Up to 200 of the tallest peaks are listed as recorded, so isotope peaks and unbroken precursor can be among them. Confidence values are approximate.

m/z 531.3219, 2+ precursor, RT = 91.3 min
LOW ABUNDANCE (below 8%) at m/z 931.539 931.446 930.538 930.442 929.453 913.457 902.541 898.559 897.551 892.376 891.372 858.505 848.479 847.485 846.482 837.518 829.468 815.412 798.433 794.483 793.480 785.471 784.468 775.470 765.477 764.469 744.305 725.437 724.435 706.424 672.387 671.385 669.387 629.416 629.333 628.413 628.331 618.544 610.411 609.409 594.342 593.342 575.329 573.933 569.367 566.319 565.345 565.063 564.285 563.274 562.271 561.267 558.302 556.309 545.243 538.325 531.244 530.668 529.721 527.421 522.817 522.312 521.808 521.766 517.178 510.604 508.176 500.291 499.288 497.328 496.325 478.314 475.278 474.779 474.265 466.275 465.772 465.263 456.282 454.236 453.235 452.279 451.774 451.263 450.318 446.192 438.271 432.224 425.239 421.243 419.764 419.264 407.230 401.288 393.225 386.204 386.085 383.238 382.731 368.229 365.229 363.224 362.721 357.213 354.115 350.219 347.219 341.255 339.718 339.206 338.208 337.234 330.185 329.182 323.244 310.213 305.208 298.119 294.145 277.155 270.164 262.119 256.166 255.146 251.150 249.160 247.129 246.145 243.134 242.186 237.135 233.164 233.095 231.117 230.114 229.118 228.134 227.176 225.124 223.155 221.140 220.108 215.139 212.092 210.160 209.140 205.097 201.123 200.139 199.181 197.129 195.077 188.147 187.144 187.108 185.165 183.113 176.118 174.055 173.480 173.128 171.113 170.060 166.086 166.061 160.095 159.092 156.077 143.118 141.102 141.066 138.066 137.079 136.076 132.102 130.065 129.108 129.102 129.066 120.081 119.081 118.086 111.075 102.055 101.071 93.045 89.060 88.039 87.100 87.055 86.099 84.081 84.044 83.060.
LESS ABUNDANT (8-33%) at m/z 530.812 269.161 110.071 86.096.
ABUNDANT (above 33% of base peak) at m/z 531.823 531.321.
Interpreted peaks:
132.102  y1 +L
269.161  y2 +H
368.229  y3 +V
496.325  y4 +K
609.409  y5 +I
305.208  y5²⁺
724.435  y6 +D
362.721  y6²⁺
837.518  y7 +L
419.264  y7²⁺
225.124  b2 +[Gln->pyro-Glu]-QL
338.208  b3 +L
453.235  b4 +D
566.319  b5 +I
793.480  b7 +KV
930.538  b8 +H
465.772  b8²⁺
251.150  y2-H2O
350.219  y3-H2O
478.314  y4-H2O
706.424  y6-H2O
775.470  b7-H2O
84.044  a1
197.129  a2
310.213  a3
425.239  a4
538.325  a5
902.541  a8
522.312  p-H2O²⁺
531.321  p²⁺
199.181  internal LL-CO
201.123  internal LD-CO
209.140  internal VH-CO
227.176  internal LL
229.118  internal LD
237.135  internal VH
242.186  internal IK
341.255  internal IKV
357.213  internal DIK
365.229  internal KVH
456.282  internal DIKV
84.081  imm(K-NH3)
86.096  imm(L/I)
88.039  imm(D)
101.071  imm(Q)
110.071  imm(H)
87.100  imm(L/I) M+1
111.075  imm(H) M+1
270.164  y2 M+1
363.224  y6²⁺ M+1
419.764  y7²⁺ M+1
454.236  b4 M+1
466.275  b8²⁺ M+1
497.328  y4 M+1
522.817  p-H2O²⁺ M+1
531.823  p²⁺ M+1
610.411  y5 M+1
725.437  y6 M+1
794.483  b7 M+1
931.539  b8 M+1
Plausible peptides:
1. [Gln->pyro-Glu]-QLLDIKVHL, very high, 99%
Formula: C50H84N12O13
Mass error: +1.1 ppm
Intensity explained: 71%
Bond coverage: 7 of 8
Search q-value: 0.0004
From protein: Keratin, type I cytoskeletal 27 (KRT27, Q7Z3Y8)
Location: 373-381
Species: Homo sapiens
Measured neutral mass: 1060.629 Da
Order not fixed by the main ion series: Q1-L2
Further peaks fit a co-eluting peptide: TQVGIEWNL, charge 2, m/z 530.28; its peaks: b2 230.114, y2 246.145, b3 329.182, b4 386.204, y3 432.224, b5 499.288, y4 561.267, b6 628.331

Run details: Sample from Homo sapiens. Sample details: run type: fraction series; strain: SK-N-MC expressing HLA-A*02:01; material: cells; health: Ewing sarcoma; treatment: interferon gamma; dose: 100 IU/mL; time: 24 h; extract: HLA class I peptides (bb7.2 immunoprecipitation); fraction: 8. Measurement was carried out with no protease digestion. Acquisition: HCD on Orbitrap Fusion.